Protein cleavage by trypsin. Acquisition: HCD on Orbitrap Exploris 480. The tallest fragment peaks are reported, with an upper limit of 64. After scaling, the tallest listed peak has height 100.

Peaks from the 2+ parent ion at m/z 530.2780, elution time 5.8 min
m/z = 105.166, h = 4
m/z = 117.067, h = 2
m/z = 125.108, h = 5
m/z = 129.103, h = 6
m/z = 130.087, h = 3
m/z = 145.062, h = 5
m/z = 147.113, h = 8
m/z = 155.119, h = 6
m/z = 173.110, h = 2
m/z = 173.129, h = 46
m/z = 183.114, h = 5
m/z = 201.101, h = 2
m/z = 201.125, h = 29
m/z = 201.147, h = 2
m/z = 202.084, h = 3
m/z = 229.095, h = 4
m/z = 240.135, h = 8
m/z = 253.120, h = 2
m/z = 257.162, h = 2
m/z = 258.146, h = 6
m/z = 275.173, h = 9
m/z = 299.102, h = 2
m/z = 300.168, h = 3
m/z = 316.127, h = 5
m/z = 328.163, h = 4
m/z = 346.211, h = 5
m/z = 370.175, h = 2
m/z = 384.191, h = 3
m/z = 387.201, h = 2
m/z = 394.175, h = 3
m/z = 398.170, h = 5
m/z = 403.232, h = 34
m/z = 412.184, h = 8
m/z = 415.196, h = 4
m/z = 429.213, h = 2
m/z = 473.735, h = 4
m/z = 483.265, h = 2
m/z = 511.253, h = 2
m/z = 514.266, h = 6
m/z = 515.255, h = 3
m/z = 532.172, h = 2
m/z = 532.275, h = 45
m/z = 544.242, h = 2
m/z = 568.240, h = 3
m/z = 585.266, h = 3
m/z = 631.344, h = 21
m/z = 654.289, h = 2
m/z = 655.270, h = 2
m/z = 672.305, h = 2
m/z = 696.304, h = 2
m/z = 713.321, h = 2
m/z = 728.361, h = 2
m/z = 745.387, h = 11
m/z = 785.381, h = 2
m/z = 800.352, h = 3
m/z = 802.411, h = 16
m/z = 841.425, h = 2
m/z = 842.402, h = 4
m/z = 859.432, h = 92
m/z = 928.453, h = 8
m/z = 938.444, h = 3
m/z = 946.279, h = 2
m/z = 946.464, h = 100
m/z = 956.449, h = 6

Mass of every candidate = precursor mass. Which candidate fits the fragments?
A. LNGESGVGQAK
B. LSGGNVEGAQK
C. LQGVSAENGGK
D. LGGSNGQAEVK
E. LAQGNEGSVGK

LSGGNVEGAQK, listed as B. Totals of matched b and y ions: 6 for A, 15 for B, 3 for C, 6 for D and 3 for E.

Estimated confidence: high
Assigned peaks: 147.113 y1 | 275.173 y2 | 346.211 y3 | 403.232 y4 | 532.275 y5 | 631.344 y6 | 745.387 y7 | 802.411 y8 | 859.432 y9 | 946.464 y10 | 473.735 y10^2 | 201.125 b2 | 258.146 b3 | 429.213 b5 | 785.381 b9 | 129.103 y1-H2O | 130.087 y1-NH3 | 257.162 y2-H2O | 514.266 y5-H2O | 728.361 y7-NH3 | 841.425 y9-H2O | 842.402 y9-NH3 | 928.453 y10-H2O | 183.114 b2-H2O | 240.135 b3-H2O | 412.184 b5-NH3 | 511.253 b6-NH3 | 173.129 a2 | 117.067 int. SG-CO | 145.062 int. SG | 202.084 int. SGG | 229.095 int. GGN | 316.127 int. SGGN | 328.163 int. GGNV